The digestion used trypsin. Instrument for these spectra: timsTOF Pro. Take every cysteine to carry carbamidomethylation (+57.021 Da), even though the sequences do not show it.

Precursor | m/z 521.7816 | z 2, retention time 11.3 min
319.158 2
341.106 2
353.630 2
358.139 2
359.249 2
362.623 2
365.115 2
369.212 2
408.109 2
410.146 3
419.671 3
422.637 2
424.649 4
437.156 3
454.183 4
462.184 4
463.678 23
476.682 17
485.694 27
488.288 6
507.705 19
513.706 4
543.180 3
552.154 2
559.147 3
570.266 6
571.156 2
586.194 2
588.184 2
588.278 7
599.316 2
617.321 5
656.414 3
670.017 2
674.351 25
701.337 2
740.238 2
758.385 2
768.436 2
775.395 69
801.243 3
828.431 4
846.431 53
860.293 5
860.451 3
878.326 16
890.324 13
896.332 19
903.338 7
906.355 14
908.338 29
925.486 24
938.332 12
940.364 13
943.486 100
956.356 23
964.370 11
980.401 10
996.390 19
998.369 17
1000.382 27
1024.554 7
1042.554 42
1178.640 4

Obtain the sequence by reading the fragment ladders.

The precursor is at m/z 521.7816, its charge is 2+, and its neutral mass is 1041.549 Da.

y ions: C-terminus first, starting mass water plus a proton (19.018):
y? 488.288: +469.270 = a gap, left open
y? 617.321: +129.033 = E
y? 674.351: +57.030 = G
y? 775.395: +101.044 = T
y? 846.431: +71.036 = A
y? 943.486: +97.055 = P
Spacing between the final y ion and MH+: 99.07 = V

Result: VPATGE<469.270>, incomplete where a mass is shown.

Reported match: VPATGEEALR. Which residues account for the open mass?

- EALR: calculated 469.265, observed 469.270
The peptide's calculated mass is 1041.545 Da.

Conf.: 0.99
Assignments:
  488.288 y4
  617.321 y5
  674.351 y6
  775.395 y7
  846.431 y8
  943.486 y9
  369.212 b4
  599.316 y5-H2O
  828.431 y8-H2O
  925.486 y9-H2O
  1042.554 prec